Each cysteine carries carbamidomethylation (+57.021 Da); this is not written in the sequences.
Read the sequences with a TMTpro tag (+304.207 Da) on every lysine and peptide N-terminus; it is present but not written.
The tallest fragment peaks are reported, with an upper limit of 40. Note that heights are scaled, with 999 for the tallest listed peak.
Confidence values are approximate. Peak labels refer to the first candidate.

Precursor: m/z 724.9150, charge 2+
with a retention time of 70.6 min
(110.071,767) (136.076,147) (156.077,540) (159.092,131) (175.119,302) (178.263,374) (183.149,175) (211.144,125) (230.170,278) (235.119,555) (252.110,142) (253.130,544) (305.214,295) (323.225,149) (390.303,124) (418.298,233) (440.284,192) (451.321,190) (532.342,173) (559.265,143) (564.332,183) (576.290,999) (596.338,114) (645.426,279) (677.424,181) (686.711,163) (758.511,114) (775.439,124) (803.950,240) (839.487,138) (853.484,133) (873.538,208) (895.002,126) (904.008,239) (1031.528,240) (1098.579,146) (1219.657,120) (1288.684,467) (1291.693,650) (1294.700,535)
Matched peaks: 159.092 = immonium W; 175.119 = y1; 305.214 = tag ion; 390.303 = a1; 418.298 = b1; 532.342 = b2; 559.265 = y4-NH3; 576.290 = y4; 645.426 = b3; 758.511 = b4; 873.538 = b5; 1031.528 = y8
Top candidate: INIIDNTWR (99%)
Modified residues: only the fixed ones
Mass error: +3.2 ppm
Explained intensity: 30%
Source protein: Metaxin (Mtx3, D3YTP3)
Position in protein: 39-47
Protein's organism: Mus musculus
Observed mass: 1447.815 Da
Order not shown by the fragments: N6-W8

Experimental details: Origin (species): Mus musculus. The protein sample was treated with trypsin for digestion. The instrument was Orbitrap Fusion Lumos, and the fragmentation method was HCD.